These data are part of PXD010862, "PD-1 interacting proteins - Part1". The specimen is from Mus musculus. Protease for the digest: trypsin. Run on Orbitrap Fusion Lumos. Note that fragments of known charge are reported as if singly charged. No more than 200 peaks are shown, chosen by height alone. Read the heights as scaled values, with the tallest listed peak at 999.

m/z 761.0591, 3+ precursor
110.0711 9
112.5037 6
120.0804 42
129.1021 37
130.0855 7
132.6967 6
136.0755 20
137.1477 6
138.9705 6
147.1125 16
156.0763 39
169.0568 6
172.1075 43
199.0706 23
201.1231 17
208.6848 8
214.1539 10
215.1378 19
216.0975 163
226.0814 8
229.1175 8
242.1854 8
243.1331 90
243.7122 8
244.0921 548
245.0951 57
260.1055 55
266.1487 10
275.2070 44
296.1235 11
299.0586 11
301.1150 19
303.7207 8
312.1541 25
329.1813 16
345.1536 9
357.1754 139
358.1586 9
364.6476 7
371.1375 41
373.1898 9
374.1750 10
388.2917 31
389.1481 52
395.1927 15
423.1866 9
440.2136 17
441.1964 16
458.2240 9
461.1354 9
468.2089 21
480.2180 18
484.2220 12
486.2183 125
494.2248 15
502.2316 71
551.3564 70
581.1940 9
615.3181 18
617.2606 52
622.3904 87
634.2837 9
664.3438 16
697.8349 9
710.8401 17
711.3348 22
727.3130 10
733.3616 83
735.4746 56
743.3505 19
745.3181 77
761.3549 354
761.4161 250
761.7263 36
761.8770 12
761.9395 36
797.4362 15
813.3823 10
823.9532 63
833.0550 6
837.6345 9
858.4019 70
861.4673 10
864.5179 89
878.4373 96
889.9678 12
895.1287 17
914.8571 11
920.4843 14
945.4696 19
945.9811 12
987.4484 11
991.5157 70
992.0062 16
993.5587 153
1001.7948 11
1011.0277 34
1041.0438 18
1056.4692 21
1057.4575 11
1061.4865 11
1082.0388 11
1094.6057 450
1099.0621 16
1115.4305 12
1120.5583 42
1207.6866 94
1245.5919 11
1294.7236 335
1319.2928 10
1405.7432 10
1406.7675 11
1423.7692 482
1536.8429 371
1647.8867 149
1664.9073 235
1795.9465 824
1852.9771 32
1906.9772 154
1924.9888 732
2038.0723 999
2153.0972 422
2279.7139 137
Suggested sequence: [Carbamidomethyl]-ADLEMQIESLTEELAYLKK, 0.65; or AD[Carbamidomethyl]LEMQIESLTEELAYLKK, 0.25; or none of these, 0.10
The peaks do not settle the modification site.
Taxon: Homo sapiens; Measured neutral mass: 2280.155 Da
Identified fragments for the leading candidate: 129.10 (y_1-H2O); 130.09 (y_1-NH3); 136.08 (Imm-Y); 147.11 (y_1); 201.12 (internal SL); 215.14 (internal LT); 216.10 (a_2); 226.08 (b_2-H2O); 229.12 (internal DL); 242.19 (internal LK); 243.13 (internal LE); 244.09 (b_2); 245.10 (b_2 13C); 260.11 (internal MQ); 275.21 (y_2); 329.18 (a_3); 357.18 (b_3); 358.16 (internal DLE); 371.14 (internal EMQ-H2O); 373.19 (internal MQI); 374.18 (internal LEM); 388.29 (y_3); 389.15 (internal EMQ); 458.22 (a_4); 468.21 (b_4-H2O); 486.22 (b_4); 502.23 (internal LEMQ); 551.36 (y_4); 617.26 (b_5); 622.39 (y_5); 727.31 (b_6-H2O); 735.47 (y_6); 745.32 (b_6); 823.95 (y_14-H2O²⁺); 858.40 (b_7); 864.52 (y_7); 889.97 (y_15-NH3²⁺); 987.45 (b_8); 993.56 (y_8); 1011.03 (y_17-NH3²⁺); 1056.47 (b_9-H2O); 1057.46 (b_9-NH3); 1094.61 (y_9); 1207.69 (y_10); 1294.72 (y_11); 1405.74 (y_12-H2O); 1423.77 (y_12); 1536.84 (y_13); 1647.89 (y_14-NH3); 1664.91 (y_14); 1795.95 (y_15); 1906.98 (y_16-H2O); 1924.99 (y_16); 2038.07 (y_17); 2153.10 (y_18)